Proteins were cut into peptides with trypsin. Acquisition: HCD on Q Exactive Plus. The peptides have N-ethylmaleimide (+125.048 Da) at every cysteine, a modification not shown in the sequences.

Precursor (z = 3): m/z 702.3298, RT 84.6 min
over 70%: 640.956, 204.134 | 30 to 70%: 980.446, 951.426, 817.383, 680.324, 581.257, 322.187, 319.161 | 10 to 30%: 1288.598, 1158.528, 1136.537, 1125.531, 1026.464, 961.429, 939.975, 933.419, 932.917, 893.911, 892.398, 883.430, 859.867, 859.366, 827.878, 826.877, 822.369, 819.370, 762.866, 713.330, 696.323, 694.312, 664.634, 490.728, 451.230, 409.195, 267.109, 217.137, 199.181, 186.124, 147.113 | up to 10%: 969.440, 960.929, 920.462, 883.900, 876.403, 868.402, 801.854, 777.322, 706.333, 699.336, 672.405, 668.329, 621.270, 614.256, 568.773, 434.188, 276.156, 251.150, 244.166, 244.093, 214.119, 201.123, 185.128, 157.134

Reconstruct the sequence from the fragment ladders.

Neutral mass 2103.968 Da (precursor m/z 702.3298, 3+).

Series: y; read from: C-terminus; start: water plus a proton (19.018):
y1 147.113: +128.095 = K
y2 204.134: +57.021 = G
y3 319.161: +115.027 = D
y4 434.188: +115.027 = D
y5 581.257: +147.069 = F
y6 680.324: +99.067 = V
y7 817.383: +137.059 = H
y8 980.446: +163.063 = Y
y? 1136.537: +156.091 = a gap that could be R, or G + V
Last y ion to MH+: 968.44 = an unread stretch

b ions: N-terminus first, starting mass one proton (1.007):
b2 185.128: +184.121 = a gap that could be A + L/I
b3 322.187: +137.059 = H
b4 451.230: +129.043 = E
b6 694.312: +243.082 = a gap that could be D + Q, or E + N, or G + W
b7 822.369: +128.057 = Q
b8 969.440: +147.071 = F
b9 1026.464: +57.024 = G
b10 1125.531: +99.067 = V
b11 1288.598: +163.067 = Y

So far the sequence reads <184.121>HE<243.082>QFGVYHVFDDGK, with masses in place of the unread parts.

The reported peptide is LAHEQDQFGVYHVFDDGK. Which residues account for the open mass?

184.121: LA, 184.121 by calculation
243.082: QD, 243.086 by calculation
Whole peptide: calculated 2103.965 Da, measured 2103.968.

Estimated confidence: very high
Marked peaks: y1 (147.113), y2 (204.134), y3 (319.161), y4 (434.188), y5 (581.257), y6 (680.324), y7 (817.383), y7++ (409.195), y8 (980.446), y8++ (490.728), y10 (1136.537), y10++ (568.773), y12++ (706.333), y14++ (827.878), y15++ (892.398), y16++ (960.929), y16+++ (640.956), y17+++ (664.634), b2 (185.128), b3 (322.187), b4 (451.230), b6 (694.312), b7 (822.369), b8 (969.440), b9 (1026.464), b10 (1125.531), b11 (1288.598), b12++ (713.330), b13++ (762.866), b15++ (893.911), b16++ (951.426), y2-H2O (186.124), y14-NH3++ (819.370), a2 (157.134), prec-H2O+++ (696.323), internal QD (244.093), internal HE (267.109), y16++ isotope (961.429)